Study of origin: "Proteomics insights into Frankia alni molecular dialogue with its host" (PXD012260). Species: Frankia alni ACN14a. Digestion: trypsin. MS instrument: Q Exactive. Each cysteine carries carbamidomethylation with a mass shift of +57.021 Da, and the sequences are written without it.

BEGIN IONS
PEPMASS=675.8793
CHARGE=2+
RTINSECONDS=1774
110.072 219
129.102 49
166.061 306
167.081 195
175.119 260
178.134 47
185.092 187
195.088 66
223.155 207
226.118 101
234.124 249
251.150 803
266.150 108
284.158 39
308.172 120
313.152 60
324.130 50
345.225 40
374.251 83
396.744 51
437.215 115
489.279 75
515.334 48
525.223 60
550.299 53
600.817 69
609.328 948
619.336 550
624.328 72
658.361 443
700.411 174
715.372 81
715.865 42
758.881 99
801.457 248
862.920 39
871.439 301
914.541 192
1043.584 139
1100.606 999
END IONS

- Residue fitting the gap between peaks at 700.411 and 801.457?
  gap=101.046; residue=threonine (T); residue mass=101.048

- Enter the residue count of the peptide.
  The peptide has 13 residues.

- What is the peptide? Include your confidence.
  LHGELTGQGLAVR
P(correct): 0.99

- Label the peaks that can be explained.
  [(110.072, "imm(H)"), (175.119, "y1"), (195.088, "int. HG"), (223.155, "a2"), (251.150, "b2"), (308.172, "b3"), (324.130, "int. HGE"), (345.225, "y3"), (437.215, "b4"), (515.334, "y5"), (550.299, "b5"), (619.336, "y12 2+"), (700.411, "y7"), (801.457, "y8"), (914.541, "y9"), (1043.584, "y10"), (1100.606, "y11")]

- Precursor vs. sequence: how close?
  Theory gives m/z 675.8781; the error is then +1.8 ppm.

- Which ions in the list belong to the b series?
  b2, b3, b4 and b5.

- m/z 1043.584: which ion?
  The peak at m/z 1043.584 belongs to y10, i.e. the last 10 residues (ELTGQGLAVR), charge 1+.